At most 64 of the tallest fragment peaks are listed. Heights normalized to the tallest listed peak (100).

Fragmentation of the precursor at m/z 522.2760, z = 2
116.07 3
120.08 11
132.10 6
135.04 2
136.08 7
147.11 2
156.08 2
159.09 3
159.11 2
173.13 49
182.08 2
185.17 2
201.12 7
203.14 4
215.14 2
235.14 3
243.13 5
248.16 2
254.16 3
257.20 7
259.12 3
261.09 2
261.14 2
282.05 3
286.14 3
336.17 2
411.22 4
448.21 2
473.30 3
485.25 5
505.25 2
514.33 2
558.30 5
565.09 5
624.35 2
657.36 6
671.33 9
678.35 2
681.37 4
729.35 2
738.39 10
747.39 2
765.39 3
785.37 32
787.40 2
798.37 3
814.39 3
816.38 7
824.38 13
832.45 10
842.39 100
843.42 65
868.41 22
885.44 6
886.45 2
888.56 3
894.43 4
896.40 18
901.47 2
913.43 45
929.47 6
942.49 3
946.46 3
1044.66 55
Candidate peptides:
* TVGEVFYTK (high)
Calculated mass: 1042.5335 Da; Mass error: +3.8 ppm; Matched intensity: 27%; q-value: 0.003; Protein: Choline transporter-like protein 4 (SLC44A4, Q53GD3); Organism: Homo sapiens; Observed mass: 1042.537 Da
Ions assigned: 120.08 F immonium, 136.08 Y immonium, 147.11 y1, 173.13 a2, 201.12 b2, 248.16 y2, 286.14 int(VGE), 411.22 y3, 558.30 y4, 657.36 y5, 843.42 y7, 942.49 y8

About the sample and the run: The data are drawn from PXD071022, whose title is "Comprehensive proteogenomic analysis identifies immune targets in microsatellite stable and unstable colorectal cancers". Taxon: Homo sapiens. Experimental condition: material: primary tumor tissue (colon); clinical group: colorectal adenocarcinoma; extract: HLA class I peptides (W6/32 immunoprecipitation). The workflow contained no protease digestion step. Instrument = Orbitrap Ascend.